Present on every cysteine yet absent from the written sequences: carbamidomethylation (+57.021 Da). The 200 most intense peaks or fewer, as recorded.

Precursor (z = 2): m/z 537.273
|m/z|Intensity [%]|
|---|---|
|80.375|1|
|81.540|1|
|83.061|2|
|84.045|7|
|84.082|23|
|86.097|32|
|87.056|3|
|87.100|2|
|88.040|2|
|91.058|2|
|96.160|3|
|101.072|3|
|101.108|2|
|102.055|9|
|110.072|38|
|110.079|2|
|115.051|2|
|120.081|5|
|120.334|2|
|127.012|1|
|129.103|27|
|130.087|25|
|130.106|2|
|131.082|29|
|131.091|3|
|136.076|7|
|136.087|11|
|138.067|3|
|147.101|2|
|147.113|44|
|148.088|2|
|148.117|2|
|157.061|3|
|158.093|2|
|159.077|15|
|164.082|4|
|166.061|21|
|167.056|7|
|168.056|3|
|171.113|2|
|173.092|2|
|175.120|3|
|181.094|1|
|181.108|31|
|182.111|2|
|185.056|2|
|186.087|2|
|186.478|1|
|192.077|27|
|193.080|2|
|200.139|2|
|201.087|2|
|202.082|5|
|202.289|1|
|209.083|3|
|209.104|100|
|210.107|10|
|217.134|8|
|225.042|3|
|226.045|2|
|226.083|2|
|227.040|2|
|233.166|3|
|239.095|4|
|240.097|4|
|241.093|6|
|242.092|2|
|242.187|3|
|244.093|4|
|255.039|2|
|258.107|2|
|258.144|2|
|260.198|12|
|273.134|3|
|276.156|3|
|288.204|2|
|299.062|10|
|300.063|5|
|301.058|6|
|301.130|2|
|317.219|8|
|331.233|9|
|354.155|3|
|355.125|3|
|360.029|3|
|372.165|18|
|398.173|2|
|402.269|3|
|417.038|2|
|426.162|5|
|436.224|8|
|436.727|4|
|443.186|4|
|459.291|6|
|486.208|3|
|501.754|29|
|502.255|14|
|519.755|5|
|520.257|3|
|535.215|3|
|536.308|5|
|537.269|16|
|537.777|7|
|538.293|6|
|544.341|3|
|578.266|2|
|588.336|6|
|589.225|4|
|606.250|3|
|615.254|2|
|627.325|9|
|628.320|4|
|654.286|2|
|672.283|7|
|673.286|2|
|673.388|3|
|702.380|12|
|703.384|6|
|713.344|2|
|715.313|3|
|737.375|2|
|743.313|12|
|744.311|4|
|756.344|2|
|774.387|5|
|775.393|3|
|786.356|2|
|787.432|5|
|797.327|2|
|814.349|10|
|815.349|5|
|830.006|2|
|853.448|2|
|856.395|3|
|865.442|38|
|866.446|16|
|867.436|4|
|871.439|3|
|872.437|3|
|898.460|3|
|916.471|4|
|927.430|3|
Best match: AHYNEGAALK
Assignment confidence: 0.99
Other candidates: none in contention
Backbone bonds with an ion: 9 of 9 | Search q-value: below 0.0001
Assigned peaks: 84.045: imm E-H2O | 84.082: imm K-NH3 | 86.097: imm L/I | 87.056: imm N | 87.100: imm L/I 13C | 101.108: imm K | 102.055: imm E | 110.072: imm H | 129.103: y1-H2O | 130.087: y1-NH3 | 130.106: y1-H2O 13C | 131.091: y1-NH3 13C | 136.076: imm Y | 147.113: y1 | 148.117: y1 13C | 181.108: a2 | 182.111: a2 13C | 209.104: b2 | 210.107: b2 13C | 226.083: int(NE-H2O) | 240.097: int(EGA-H2O) | 242.187: y2-H2O | 244.093: int(NE) | 258.107: int(EGA) | 260.198: y2 | 273.134: int(HY-CO) | 301.130: int(HY) | 331.233: y3 | 354.155: b3-H2O | 372.165: b3 | 402.269: y4 | 459.291: y5 | 486.208: b4 | 501.754: y9^2 | 502.255: y9^2 13C | 537.269: p^2 | 588.336: y6 | 615.254: b5 | 672.283: b6 | 673.286: b6 13C | 702.380: y7 | 703.384: y7 13C | 715.313: a7 | 743.313: b7 | 744.311: b7 13C | 786.356: a8 | 797.327: b8-NH3 | 814.349: b8 | 815.349: b8 13C | 865.442: y8 | 866.446: y8 13C | 927.430: b9
Looks chimeric with: SAENEQVAVK (2+), giving 159.077: b2 | 317.219: y3 | 673.388: y6 | 787.432: y7 | 916.471: y8

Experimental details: Digestion: trypsin. The experiment used HCD for fragmentation.